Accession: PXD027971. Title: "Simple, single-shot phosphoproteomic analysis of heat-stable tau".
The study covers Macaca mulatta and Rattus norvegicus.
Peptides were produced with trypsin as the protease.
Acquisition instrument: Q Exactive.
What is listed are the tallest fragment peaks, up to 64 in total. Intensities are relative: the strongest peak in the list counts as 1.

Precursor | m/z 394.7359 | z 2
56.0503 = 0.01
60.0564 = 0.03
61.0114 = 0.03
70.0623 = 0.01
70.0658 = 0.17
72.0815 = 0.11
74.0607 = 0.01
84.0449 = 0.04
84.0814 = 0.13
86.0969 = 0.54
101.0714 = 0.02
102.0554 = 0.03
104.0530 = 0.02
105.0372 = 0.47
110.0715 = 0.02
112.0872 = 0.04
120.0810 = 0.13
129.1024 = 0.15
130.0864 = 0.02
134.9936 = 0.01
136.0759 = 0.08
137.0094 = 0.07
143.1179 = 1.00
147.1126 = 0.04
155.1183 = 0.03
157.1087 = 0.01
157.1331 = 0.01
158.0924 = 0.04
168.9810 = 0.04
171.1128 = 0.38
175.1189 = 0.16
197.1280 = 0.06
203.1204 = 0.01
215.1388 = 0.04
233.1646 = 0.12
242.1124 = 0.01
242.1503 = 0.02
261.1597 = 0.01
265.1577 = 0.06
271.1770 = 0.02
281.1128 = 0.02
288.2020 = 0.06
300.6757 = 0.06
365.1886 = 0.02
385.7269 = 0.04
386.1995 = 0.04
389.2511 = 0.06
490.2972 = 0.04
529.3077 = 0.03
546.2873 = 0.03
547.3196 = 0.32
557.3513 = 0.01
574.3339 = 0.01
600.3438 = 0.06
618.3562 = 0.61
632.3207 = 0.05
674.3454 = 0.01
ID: GLAGTTIR 99%
Modified residues: none
Elemental formula: C33H61N11O11
Theoretical neutral mass: 787.4552 Da
Matched intensity: 64%
Bonds covered: 6 of 7
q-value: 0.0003
Interpreted peaks: 143.1179: a2, 618.3562: y6, 86.0969: L/I immonium, 171.1128: b2, 547.3196: y5, 175.1189: y1, 600.3438: y6-H2O, 288.2020: y2, 197.1280: internal TI-H2O, 389.2511: y3, 300.6757: y6-H2O++, 265.1577: y5-H2O++, 158.0924: y1-NH3, 490.2972: y4, 112.0872: R-NH3 immonium, 215.1388: internal TI, 385.7269: prec-H2O++, 529.3077: y5-H2O, 242.1503: b3, 271.1770: y2-NH3, 157.1087: y1-H2O, 74.0607: T immonium